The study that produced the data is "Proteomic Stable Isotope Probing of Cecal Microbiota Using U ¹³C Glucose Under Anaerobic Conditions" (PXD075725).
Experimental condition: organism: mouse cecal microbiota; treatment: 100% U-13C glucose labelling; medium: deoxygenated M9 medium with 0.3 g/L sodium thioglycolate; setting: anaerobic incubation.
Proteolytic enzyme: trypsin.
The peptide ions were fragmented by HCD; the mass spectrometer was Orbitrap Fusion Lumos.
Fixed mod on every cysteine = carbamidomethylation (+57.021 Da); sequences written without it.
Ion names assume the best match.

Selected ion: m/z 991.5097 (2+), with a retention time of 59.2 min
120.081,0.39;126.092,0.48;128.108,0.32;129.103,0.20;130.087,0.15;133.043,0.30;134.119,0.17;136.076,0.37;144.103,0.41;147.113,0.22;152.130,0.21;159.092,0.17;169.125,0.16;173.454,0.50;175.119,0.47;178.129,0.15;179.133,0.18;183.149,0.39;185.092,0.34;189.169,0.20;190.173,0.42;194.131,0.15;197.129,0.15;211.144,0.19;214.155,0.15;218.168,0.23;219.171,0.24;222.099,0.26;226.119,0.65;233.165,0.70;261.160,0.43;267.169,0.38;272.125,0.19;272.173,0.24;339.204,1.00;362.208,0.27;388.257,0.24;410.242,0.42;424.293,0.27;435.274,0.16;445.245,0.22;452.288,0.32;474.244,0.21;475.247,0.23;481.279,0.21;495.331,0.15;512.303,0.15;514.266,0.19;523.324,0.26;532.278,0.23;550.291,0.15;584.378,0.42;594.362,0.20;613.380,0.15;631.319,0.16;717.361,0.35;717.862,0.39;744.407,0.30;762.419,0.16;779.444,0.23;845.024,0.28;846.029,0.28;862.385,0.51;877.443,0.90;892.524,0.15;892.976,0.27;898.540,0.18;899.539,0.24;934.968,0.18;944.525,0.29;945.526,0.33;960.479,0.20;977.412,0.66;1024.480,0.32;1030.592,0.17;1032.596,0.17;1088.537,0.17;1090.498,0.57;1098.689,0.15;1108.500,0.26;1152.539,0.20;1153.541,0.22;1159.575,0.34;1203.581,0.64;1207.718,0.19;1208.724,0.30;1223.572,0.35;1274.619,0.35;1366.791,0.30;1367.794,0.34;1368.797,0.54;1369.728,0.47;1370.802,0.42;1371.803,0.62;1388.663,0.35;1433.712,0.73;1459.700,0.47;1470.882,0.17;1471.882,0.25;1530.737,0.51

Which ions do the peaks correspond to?
m/z 175.119: y1 +R
m/z 272.173: y2 +P
m/z 631.319: y6
m/z 862.385: y8 +AC
m/z 977.412: y9 +D
m/z 1090.498: y10 +L
m/z 1203.581: y11 +L
m/z 1274.619: y12 +A
m/z 1388.663: y13 +N
m/z 1459.700: y14 +A
m/z 1530.737: y15 +A
m/z 934.968: y18(2+) +PQI
m/z 211.144: b2 +LP
m/z 339.204: b3 +Q
m/z 452.288: b4 +I
m/z 523.324: b5 +A
m/z 594.362: b6 +A
m/z 779.444: b8 +NA
m/z 892.524: b9 +L
m/z 877.443: y17-H2O(2+)
m/z 762.419: b8-NH3
m/z 183.149: a2
m/z 424.293: a4
m/z 495.331: a5
m/z 410.242: internal PQIA
m/z 481.279: internal PQIAA
m/z 133.043: C(cam) immonium

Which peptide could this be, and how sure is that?
LPQIAANALLDACTGSNPR - almost certain, 99%

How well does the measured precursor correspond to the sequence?
Calculated m/z 991.5098 implies an error of -0.1 ppm.